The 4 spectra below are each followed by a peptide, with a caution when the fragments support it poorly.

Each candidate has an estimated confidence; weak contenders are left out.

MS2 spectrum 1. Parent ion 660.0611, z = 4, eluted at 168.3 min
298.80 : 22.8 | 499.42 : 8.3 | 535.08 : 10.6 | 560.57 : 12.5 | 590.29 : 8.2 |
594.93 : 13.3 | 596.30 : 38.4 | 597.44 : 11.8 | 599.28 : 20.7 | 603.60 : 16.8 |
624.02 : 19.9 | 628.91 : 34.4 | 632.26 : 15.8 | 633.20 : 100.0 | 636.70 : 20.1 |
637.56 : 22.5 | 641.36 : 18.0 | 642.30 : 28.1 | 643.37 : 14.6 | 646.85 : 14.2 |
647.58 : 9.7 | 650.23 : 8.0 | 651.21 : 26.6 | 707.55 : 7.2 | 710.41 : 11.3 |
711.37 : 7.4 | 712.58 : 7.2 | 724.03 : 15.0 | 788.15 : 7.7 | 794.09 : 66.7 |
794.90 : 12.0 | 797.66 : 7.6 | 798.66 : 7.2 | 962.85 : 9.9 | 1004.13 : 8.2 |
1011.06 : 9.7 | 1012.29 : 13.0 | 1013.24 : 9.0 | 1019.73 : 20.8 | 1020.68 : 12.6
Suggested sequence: VDGIPNDSSDSEM[Oxidation]EDKTTANLAALK
Estimated confidence: tentative, 50%
Marked peaks:
596.30: b6+
597.44: b6+ isotope
628.91: y12-H2O++

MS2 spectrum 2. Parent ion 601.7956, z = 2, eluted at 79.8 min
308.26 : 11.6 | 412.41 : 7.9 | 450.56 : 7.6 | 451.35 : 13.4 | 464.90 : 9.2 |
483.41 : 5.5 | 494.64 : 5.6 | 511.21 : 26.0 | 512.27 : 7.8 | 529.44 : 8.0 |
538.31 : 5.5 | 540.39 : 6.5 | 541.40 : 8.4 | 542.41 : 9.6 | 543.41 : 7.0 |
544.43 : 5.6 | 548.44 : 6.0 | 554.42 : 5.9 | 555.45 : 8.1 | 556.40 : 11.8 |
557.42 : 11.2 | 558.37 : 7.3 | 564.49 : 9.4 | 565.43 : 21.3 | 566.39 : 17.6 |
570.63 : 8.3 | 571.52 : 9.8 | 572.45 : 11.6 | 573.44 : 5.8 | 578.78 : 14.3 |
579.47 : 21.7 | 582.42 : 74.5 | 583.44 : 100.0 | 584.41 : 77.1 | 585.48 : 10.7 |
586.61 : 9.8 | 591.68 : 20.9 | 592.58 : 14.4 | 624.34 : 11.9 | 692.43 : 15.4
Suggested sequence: [Gln->pyro-Glu]-QATQVLQEM[Oxidation]R
Estimated confidence: good, 90%
Share of listed intensity explained: 16%
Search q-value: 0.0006
Order not fixed by the main ion series: Q1-Q4, E8-R10
Marked peaks:
412.41: b4+
451.35: y3+
511.21: b5+
512.27: b5+ isotope
579.47: y4+
624.34: b6+
692.43: y5+

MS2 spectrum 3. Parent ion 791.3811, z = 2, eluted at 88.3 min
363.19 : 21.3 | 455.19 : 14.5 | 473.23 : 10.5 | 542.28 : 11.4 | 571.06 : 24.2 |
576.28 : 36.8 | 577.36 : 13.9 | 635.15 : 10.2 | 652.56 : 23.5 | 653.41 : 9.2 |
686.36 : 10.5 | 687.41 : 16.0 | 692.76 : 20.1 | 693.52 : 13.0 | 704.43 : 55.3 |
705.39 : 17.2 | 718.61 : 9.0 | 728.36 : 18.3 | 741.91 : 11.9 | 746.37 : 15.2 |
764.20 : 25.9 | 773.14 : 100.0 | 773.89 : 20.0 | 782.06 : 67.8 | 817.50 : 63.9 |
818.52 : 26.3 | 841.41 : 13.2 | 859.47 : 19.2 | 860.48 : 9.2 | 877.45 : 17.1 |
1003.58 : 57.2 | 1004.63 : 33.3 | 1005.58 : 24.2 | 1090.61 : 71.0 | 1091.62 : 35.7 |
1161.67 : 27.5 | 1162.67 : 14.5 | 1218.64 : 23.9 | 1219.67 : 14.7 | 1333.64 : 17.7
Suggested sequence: SGSSTASWIQNVDTK at M+1
Estimated confidence: good, 90%
Share of listed intensity explained: 67%
Order not fixed by the main ion series: S1-T5, N11-V12, T14-K15
Marked peaks:
363.19: y3+
473.23: b6-H2O+
576.28: y5+
577.36: y5+ isotope
686.36: y6-H2O+
687.41: y6-NH3+
704.43: y6+
705.39: y6+ isotope
746.37: b8-H2O+
782.06: prec-H2O++
817.50: y7+
818.52: y7+ isotope
859.47: b9-H2O+
860.48: b9-H2O+ isotope
877.45: b9+
1003.58: y8+
1004.63: y8+ isotope
1090.61: y9+
1091.62: y9+ isotope
1161.67: y10+
1162.67: y10+ isotope
1218.64: b12+
1219.67: b12+ isotope
1333.64: b13+

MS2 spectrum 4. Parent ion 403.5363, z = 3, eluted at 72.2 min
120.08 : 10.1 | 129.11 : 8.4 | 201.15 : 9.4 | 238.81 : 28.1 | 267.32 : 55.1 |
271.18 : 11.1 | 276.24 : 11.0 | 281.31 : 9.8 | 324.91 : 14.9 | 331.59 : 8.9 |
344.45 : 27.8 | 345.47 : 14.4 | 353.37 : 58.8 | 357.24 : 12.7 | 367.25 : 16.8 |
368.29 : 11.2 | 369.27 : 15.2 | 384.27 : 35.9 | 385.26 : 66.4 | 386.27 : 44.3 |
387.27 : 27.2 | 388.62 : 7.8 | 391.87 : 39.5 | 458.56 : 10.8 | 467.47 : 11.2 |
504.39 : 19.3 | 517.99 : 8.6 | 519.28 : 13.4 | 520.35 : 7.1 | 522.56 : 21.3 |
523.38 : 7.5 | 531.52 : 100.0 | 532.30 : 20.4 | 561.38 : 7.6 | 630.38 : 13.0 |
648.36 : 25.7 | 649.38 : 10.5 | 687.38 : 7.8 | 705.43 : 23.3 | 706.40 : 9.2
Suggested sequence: LAQENMDLFK
Estimated confidence: tentative, 55%
Marked peaks:
120.08: immonium F
129.11: y1-H2O+
276.24: y2-H2O+
344.45: b6++
384.27: y6++
458.56: b8++
531.52: b9++
687.38: b6+

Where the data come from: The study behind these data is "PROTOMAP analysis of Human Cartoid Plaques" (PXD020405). The sample comes from Homo sapiens. The enzyme used for digestion was trypsin. Which fragmentation method? CID. Fragments were measured at unit resolution, so match them within 0.5 m/z.